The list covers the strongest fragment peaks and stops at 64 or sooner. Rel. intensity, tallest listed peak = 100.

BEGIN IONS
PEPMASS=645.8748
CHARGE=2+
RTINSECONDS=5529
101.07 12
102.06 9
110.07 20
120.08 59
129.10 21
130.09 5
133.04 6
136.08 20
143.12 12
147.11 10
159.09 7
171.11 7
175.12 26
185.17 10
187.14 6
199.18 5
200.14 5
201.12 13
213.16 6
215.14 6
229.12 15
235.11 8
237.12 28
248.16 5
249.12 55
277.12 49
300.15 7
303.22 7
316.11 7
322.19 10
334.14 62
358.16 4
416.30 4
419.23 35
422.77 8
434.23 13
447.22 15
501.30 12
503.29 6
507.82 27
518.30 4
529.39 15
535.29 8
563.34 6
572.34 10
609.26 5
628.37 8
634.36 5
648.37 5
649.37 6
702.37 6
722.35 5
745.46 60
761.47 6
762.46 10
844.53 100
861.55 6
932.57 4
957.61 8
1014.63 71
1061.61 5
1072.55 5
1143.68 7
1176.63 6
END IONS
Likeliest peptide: FEGIVTDLIKR
Est. probability: 99%
Precursor error: +0.5 ppm; Matched intensity: 69%; Bonds covered: 9 of 10; Measured neutral mass: 1289.735 Da; Residues the ladder does not order: T6-D7
Fragment annotation:
ion	m/z
y1	175.12
y2	303.22
y3	416.30
y4	529.39
y6	745.46
y7	844.53
y7(2+)	422.77
y8	957.61
y9	1014.63
y9(2+)	507.82
y10	1143.68
y10(2+)	572.34
b2	277.12
b3	334.14
b4	447.22
y10-H2O(2+)	563.34
a2	249.12
a4	419.23
internal GI-CO	143.12
internal GI	171.11
internal IV-CO	185.17
internal VT	201.12
internal IV	213.16
internal DL	229.12
internal EGI	300.15
Imm-E	102.06
Imm-F	120.08

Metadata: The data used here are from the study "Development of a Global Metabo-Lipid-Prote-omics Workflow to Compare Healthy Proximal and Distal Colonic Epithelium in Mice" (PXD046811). Sample: Mus musculus. Sample details: genotype: wild type; health: healthy. enzyme=trypsin. The spectra come from Q Exactive HF-X, and fragmentation was by HCD.